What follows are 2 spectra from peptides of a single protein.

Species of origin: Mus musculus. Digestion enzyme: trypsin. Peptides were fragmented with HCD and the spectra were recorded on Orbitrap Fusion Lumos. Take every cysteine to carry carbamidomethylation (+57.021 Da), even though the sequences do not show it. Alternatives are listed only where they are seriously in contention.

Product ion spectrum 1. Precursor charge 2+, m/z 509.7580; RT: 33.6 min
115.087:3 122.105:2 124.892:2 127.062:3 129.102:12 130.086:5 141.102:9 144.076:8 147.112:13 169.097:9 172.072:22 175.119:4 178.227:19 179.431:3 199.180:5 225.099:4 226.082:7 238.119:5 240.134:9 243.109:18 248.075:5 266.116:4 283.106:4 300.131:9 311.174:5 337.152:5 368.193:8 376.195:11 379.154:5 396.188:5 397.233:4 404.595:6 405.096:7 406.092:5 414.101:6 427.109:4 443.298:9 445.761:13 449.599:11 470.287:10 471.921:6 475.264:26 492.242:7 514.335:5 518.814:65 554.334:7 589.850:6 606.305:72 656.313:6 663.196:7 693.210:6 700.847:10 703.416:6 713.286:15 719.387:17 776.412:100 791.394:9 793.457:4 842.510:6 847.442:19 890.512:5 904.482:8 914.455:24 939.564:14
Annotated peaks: 175.12 is y1 +R | 376.20 is y3 +NS | 475.26 is y4 +V | 606.31 is y5 +M | 719.39 is y6 +L | 776.41 is y7 +G | 847.44 is y8 +A | 172.07 is b2 +NG | 243.11 is b3 +A | 300.13 is b4 +G | 225.10 is b3-H2O | 226.08 is b3-NH3 | 283.11 is b4-NH3 | 396.19 is b5-NH3 | 144.08 is a2
Rank 1: NGAGLMVNSR
Match confidence: 99%

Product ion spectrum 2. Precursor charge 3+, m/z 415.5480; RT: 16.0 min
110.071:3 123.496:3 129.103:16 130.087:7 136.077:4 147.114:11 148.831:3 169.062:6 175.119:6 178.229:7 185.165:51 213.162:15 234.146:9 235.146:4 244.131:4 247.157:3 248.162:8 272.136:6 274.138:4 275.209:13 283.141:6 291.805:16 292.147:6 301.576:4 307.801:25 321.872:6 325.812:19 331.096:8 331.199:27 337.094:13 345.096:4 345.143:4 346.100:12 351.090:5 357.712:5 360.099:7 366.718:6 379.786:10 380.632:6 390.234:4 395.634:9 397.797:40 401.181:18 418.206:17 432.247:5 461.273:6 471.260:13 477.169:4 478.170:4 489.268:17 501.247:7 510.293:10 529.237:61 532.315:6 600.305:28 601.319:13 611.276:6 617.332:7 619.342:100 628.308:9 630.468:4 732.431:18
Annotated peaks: 147.11 is y1 +K | 234.15 is y2 +S | 331.20 is y3 +P | 432.25 is y4 +T | 489.27 is y5 +G | 617.33 is y6 +Q | 272.14 is b2 +RD | 401.18 is b3 +E | 529.24 is b4 +Q | 628.31 is b5 +V | 129.10 is y1-H2O | 130.09 is y1-NH3 | 471.26 is y5-H2O | 600.31 is y6-NH3 | 611.28 is b5-NH3 | 501.25 is a4
Rank 1: RDEQVQGTPSK
Match confidence: 99%

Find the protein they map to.
Neuroendocrine convertase 1 (Pcsk1, P63239).

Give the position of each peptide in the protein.
NGAGLMVNSR (429-438), RDEQVQGTPSK (655-665).

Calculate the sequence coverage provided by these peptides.
Coverage by residue: 21 of 753 (3%).